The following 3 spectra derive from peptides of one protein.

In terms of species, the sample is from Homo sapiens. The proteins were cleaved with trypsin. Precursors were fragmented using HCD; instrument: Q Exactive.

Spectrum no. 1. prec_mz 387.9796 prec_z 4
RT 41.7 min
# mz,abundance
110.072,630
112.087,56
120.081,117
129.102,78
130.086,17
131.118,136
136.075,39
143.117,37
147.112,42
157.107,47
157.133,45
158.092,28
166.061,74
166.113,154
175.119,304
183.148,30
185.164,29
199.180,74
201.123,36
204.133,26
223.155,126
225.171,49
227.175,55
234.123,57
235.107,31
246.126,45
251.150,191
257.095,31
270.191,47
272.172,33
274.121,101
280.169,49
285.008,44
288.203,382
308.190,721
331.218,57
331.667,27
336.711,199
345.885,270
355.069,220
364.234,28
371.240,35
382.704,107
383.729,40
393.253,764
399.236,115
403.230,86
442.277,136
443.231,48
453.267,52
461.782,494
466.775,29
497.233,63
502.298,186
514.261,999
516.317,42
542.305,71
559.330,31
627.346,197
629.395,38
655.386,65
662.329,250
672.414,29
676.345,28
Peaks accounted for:
110.072: Imm-H
112.087: Imm-R-17
157.107: y1-18
158.092: y1-17
166.113: y2^2
175.119: y1
199.180: LL-28 internal
223.155: IH-28 internal
227.175: LL internal
251.150: IH internal
270.191: b2
280.169: y4^2
308.190: y7^3
331.218: y2
336.711: y5^2
345.885: y8^3
364.234: IHL internal
371.240: a3
382.704: b6^2
393.253: y6^2
399.236: b3
443.231: y3-17
453.267: y7-17^2
461.782: y7^2
497.233: b4-17
514.261: b4
542.305: y4-17
559.330: y4
627.346: b5
655.386: y5-17
672.414: y5
Possible identities:
#1 RIEDIHLLVERR 99%

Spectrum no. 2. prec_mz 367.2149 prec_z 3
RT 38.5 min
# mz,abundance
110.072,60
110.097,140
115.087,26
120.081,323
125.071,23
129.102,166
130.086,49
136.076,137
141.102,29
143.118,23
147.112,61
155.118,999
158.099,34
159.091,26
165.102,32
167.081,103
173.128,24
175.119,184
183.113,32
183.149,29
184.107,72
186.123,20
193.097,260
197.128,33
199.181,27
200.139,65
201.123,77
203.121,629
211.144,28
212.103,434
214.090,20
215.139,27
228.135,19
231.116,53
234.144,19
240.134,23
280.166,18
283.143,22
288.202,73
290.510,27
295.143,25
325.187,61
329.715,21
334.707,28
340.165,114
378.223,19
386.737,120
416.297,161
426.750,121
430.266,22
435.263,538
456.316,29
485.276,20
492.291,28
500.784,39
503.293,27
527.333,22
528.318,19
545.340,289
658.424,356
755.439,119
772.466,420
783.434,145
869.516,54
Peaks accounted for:
175.119: y1
184.107: PN-28 internal
200.139: y3-17^2
203.121: a2
212.103: PN internal
228.135: NI internal
231.116: b2
288.202: y2
290.510: y7^3
325.187: PNI internal
329.715: y5^2
378.223: y6-17^2
386.737: y6^2
416.297: y3
426.750: y7-17^2
435.263: y7^2
500.784: y8^2
527.333: y4-18
528.318: y4-17
545.340: y4
658.424: y5
755.439: y6-17
772.466: y6
869.516: y7
Possible identities:
#1 VMPNIEKLR 99%

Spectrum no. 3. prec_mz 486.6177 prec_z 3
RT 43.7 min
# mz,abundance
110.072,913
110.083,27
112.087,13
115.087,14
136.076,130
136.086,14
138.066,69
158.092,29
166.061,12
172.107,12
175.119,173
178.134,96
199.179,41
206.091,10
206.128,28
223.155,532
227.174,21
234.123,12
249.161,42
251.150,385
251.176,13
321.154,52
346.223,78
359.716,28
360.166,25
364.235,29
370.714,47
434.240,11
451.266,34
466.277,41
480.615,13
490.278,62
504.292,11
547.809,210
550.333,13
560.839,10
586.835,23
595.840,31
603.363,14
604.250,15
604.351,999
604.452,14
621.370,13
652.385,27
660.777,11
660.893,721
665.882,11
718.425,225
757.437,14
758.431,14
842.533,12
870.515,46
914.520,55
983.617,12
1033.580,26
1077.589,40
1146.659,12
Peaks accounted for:
110.072: Imm-H
112.087: Imm-R-17
136.076: Imm-Y
158.092: y1-17
175.119: y1
199.179: LL-28 internal
223.155: a2
227.174: LL internal
251.150: b2
321.154: y2-17
346.223: b3-18
359.716: y6^2
364.235: b3
370.714: b6^2
434.240: y3-17
451.266: y3
466.277: y8^2
480.615: precursor-18^3
490.278: LYGR internal
504.292: b9^2
547.809: y9^2
550.333: y4
560.839: b10^2
595.840: y10-17^2
604.351: y10^2
621.370: y5
652.385: y11-17^2
660.893: y11^2
718.425: y6
914.520: y8-17
1077.589: y9-17
Possible identities:
#1 HLLYGRPAVLYR 99%

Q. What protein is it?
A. Autotaxin (ENPP2, Q13822).

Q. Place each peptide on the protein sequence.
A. VMPNIEKLR (185-193), RIEDIHLLVERR (440-451), HLLYGRPAVLYR (596-607).

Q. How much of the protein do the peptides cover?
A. Out of 863 residues, 33; that is 4%.